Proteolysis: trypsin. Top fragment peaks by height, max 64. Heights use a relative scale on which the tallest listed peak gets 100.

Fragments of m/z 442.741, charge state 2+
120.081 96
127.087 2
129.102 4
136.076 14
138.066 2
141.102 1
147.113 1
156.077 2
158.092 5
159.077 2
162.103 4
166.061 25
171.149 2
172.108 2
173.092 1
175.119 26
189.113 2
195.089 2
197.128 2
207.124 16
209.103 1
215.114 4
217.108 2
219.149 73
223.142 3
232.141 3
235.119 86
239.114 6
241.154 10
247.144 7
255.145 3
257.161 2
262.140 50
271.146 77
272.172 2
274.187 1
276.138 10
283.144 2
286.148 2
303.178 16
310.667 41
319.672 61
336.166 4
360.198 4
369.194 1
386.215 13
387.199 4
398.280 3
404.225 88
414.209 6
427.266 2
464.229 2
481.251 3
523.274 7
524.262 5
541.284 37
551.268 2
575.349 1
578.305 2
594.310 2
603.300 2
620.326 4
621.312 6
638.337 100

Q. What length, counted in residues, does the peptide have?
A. Length: 8 residues.

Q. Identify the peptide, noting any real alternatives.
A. FVPHTAGR [secure]

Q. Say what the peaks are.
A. 120.08: immonium F | 158.09: y1-NH3+ | 173.09: internal-TA | 175.12: y1+ | 197.13: internal-VP | 207.12: internal-PH-CO | 215.11: y2-NH3+ | 219.15: a2+ | 232.14: y2+ | 235.12: internal-PH | 239.11: internal-HT | 247.14: b2+ | 262.14: y5-H2O++ | 271.15: y5++ | 286.15: y3-NH3+ | 303.18: y3+ | 310.67: y6-H2O++ | 319.67: y6++ | 336.17: internal-PHT | 360.20: y7-H2O++ | 386.22: y4-H2O+ | 387.20: y4-NH3+ | 404.23: y4+ | 481.25: b4+ | 523.27: y5-H2O+ | 524.26: y5-NH3+ | 541.28: y5+ | 620.33: y6-H2O+ | 621.31: y6-NH3+ | 638.34: y6+

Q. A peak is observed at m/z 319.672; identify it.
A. The identity of the m/z 319.672 peak is y6++: the last 6 residues (PHTAGR), charge 2+.